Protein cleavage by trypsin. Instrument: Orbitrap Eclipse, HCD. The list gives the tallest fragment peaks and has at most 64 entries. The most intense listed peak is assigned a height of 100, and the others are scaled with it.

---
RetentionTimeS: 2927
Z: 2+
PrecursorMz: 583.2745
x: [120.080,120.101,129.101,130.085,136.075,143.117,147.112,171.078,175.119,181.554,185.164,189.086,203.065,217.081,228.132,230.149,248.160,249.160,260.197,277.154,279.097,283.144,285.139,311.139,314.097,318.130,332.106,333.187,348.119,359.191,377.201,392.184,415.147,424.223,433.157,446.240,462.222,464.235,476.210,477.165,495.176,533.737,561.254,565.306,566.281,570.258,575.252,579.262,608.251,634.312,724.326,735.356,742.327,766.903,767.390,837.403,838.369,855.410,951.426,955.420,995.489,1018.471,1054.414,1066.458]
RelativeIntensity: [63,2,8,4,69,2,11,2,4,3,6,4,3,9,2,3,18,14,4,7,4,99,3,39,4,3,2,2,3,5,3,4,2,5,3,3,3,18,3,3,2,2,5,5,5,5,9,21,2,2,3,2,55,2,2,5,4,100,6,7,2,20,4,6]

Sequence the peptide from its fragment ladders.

Precursor: m/z 583.2745; charge: 2+; neutral mass: 1164.534 Da.

y-ion ladder, read starting at the C-terminus, from H2O plus a proton (19.018):
y1 147.112: +128.094 = K
y2 248.160: +101.048 = T
y3 377.201: +129.041 = E
y4 464.235: +87.034 = S
y5 579.262: +115.027 = D
y6 742.327: +163.065 = Y
y7 855.410: +113.083 = L/I
y8 1018.471: +163.061 = Y
Step from the last y ion to MH+: 147.07 = F

In the b series, reading runs from the N-terminus and begins at a proton (1.007):
b2 311.139: +310.132 = a gap that could be F + Y
b3 424.223: +113.084 = L/I

The matched peptide reads FYLYDSETK and has a calculated mass of 1164.534 Da. Caveat: nothing in these steps tells L from I.

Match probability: 99%
Interpreted peaks: 120.080: Imm-F; 129.101: y1-H2O; 130.085: y1-NH3; 136.075: Imm-Y; 147.112: y1; 189.086: internal-SE-CO; 203.065: internal-DS; 217.081: internal-SE; 230.149: y2-H2O; 248.160: y2; 249.160: internal-YL-CO; 277.154: internal-YL; 279.097: internal-YD; 283.144: a2; 311.139: b2; 318.130: internal-SET; 359.191: y3-H2O; 377.201: y3; 392.184: internal-LYD; 424.223: b3; 433.157: internal-DSET; 464.235: y4; 561.254: y5-H2O; 579.262: y5; 742.327: y6; 837.403: y7-H2O; 855.410: y7; 1018.471: y8